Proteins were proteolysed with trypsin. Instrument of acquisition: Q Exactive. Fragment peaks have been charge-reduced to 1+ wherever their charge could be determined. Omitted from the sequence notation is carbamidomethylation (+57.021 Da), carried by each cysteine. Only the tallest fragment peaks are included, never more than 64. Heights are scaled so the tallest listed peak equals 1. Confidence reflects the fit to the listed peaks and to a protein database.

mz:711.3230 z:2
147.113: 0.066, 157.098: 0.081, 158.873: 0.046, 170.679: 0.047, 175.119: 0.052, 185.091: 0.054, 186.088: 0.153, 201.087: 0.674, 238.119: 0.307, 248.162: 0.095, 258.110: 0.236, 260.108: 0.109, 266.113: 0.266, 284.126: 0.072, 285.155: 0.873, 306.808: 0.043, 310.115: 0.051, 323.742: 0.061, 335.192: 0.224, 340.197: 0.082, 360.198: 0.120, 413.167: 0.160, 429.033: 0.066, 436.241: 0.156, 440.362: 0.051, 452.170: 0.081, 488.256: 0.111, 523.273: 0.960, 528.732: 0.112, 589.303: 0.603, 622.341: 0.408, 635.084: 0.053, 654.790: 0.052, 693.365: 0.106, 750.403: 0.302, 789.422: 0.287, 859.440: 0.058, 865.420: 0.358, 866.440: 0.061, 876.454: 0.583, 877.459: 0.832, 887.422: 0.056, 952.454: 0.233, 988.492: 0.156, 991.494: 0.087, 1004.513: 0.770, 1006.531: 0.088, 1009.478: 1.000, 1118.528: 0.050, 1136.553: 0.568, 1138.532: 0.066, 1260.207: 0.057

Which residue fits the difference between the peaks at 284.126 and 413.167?
For a gap of 129.041, the match is glutamate (E), with residue mass 129.043.

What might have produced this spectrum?
  (pyro)-QTAEGSDGAVSTSTK (0.99)

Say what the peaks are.
147.113 y1
185.091 a2
248.162 y2
258.110 internal-AEG
266.113 b3-H2O
284.126 b3
335.192 y3
413.167 b4
436.241 y4
452.170 b5-H2O
523.273 y5
622.341 y6
693.365 y7
750.403 y8
865.420 y9
952.454 y10
1009.478 y11
1138.532 y12

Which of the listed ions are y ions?
y1, y2, y3, y4, y5, y6, y7, y8, y9, y10, y11 and y12.

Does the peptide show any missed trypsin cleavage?
None were missed.